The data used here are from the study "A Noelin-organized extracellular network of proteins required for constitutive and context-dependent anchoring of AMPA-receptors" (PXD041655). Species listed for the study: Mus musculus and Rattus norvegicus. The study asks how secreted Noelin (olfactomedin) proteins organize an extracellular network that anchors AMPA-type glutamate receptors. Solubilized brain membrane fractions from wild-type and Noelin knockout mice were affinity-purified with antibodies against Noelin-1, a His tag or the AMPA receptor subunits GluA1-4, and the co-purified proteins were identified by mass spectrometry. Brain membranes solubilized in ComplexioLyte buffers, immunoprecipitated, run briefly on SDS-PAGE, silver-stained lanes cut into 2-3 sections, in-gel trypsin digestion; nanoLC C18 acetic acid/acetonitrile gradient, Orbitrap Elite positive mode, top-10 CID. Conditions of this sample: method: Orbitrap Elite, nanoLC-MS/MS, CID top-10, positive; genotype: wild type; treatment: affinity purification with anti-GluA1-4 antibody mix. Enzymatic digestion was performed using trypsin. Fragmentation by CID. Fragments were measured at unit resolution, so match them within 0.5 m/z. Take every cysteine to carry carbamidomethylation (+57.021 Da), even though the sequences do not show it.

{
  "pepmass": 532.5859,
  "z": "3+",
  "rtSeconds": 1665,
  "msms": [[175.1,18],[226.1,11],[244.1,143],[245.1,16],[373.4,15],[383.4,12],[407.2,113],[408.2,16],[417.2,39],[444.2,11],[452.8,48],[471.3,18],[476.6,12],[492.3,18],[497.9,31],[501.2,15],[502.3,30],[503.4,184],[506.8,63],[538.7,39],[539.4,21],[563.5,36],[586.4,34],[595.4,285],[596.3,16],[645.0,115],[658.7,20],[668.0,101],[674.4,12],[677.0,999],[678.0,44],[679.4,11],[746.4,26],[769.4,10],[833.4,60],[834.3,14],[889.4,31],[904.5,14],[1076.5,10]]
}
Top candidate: [+27.9949]-SKYLATASTM[+15.9949]DHAR
Confidence: tentative, 50%
Other candidates: S[+27.9949]KYLATASTM[+15.9949]DHAR (speculative, 20%); SK[+27.9949]YLATASTM[+15.9949]DHAR (speculative, 20%)
Observed mass: 1594.736 Da
Assigned peaks, assuming the first: 244.1 = b2, 407.2 = b3, 408.2 = b3 iso1, 452.8 = y8^2, 502.3 = b4-H2O, 503.4 = y9^2, 538.7 = y10^2, 586.4 = y11-H2O^2, 595.4 = y11^2, 668.0 = y12-H2O^2, 677.0 = y12^2, 833.4 = y7, 834.3 = y7 iso1, 1076.5 = y10